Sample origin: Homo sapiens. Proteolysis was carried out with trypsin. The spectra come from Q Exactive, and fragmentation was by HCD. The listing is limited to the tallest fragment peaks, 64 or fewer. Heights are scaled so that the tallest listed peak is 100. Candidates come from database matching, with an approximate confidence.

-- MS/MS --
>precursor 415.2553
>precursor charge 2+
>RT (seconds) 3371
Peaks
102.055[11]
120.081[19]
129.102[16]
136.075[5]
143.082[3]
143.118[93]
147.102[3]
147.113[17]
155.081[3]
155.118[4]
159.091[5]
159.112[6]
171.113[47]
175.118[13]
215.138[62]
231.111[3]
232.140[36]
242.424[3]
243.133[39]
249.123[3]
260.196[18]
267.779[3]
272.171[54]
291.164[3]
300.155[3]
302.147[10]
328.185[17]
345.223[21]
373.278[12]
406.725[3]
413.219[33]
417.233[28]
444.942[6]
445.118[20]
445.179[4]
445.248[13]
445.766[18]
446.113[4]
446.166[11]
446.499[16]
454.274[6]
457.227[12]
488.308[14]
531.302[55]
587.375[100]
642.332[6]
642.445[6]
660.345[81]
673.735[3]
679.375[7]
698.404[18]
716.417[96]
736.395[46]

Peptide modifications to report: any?
No, nothing to report.

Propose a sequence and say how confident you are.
{"IEVDLLK": 0.99}

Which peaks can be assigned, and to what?
147.113 y1+ +K, 260.196 y2+ +L, 373.278 y3+ +L, 488.308 y4+ +D, 587.375 y5+ +V, 716.417 y6+ +E, 243.133 b2+ +IE, 457.227 b4+ +VD, 129.102 y1-H2O+, 698.404 y6-H2O+, 215.138 a2+, 328.185 internal VDL, 102.055 immonium E

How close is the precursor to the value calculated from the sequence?
Computed m/z 415.2551, giving +0.5 ppm error.

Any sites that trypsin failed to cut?
No missed cleavages.